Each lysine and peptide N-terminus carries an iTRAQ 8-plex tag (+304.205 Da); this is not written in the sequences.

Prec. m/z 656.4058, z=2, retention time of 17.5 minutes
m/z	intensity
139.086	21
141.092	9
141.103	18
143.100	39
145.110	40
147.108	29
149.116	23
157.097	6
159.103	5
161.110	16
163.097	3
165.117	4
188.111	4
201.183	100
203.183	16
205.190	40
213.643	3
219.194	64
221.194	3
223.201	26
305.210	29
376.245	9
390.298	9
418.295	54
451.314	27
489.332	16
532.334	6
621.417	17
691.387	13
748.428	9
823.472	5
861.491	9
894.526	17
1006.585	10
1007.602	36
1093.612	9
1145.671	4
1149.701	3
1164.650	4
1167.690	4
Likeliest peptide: IASDGLK
Estimated probability: 99%
Other contenders: n/a
Chemical formula: C44[13C]14H102N14[15N]2O17 | Monoisotopic mass: 1310.8019 Da | Mass error: -3.7 ppm | Matched intensity: 26% | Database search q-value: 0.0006 | Organism: Acanthochromis polyacanthus
Fragment assignments: whole tag at 305.210 | a1 at 390.298 | b1 at 418.295 | y1 at 451.314 | b2 at 489.332 | y3 at 621.417 | b4 at 691.387 | y5 at 823.472 | b6 at 861.491 | y6 at 894.526

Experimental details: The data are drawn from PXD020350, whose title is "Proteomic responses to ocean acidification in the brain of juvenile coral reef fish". The origin of the sample is Acanthochromis polyacanthus. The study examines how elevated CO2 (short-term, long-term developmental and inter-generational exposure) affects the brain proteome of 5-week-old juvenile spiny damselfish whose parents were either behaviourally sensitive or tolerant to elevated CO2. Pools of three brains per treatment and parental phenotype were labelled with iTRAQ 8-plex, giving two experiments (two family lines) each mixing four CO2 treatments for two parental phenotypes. The sample: material: whole brain; time: juvenile, 5 weeks old; extract: protein, tryptic peptides, SCX fractionated; mixed channels: control and elevated CO2 (short-term, long-term, inter-generational) for sensitive and tolerant parental phenotypes. Enzyme used for proteolysis: trypsin. Analysis was carried out on Q Exactive HF.